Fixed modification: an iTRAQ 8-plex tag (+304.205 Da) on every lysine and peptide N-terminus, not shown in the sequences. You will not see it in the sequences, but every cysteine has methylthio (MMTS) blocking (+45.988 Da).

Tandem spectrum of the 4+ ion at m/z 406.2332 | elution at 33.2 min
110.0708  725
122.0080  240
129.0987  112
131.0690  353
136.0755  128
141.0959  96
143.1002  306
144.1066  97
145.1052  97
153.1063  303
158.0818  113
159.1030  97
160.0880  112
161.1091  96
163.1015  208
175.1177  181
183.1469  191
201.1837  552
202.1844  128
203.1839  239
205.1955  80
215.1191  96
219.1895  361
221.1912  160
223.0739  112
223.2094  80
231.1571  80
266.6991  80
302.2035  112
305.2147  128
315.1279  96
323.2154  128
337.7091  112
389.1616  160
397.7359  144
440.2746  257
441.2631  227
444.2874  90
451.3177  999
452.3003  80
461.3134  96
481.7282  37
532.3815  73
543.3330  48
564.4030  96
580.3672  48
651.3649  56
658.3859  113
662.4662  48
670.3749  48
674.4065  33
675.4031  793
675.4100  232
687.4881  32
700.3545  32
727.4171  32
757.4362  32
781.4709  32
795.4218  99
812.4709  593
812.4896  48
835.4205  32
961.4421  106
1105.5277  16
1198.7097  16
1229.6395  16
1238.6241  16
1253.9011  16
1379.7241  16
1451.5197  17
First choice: RVDHCPIK
Confidence: 99%
Chemical formula: C56[13C]14H120N20[15N]2O17S2
Precursor mass error: -1.0 ppm
Backbone bonds with an ion: 5 of 7
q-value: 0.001
Protein match: Peptidyl-prolyl cis-trans isomerase FKBP2 (FKBP2, P26885)
Protein positions: 38-45
Taxon: Homo sapiens
Order not shown by the fragments: V2-D3, C5-P6
Identified fragments: 451.32 y1, 110.07 imm H, 812.47 b4, 675.41 b3, 397.74 b4-H2O^2, 305.21 intact tag, 658.39 b3-NH3, 564.40 y2, 461.31 b1

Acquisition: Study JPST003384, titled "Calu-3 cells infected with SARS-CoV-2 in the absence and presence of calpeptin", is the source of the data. The analysed material came from Homo sapiens. Cell lysate proteins digested and fractionated (apparently cation exchange, CEX fractions); 85 min LC gradient on a TripleTOF 5600. The sample: strain: Calu-3; material: cells. Proteins were subjected to digestion with trypsin. The data come from TripleTOF 5600.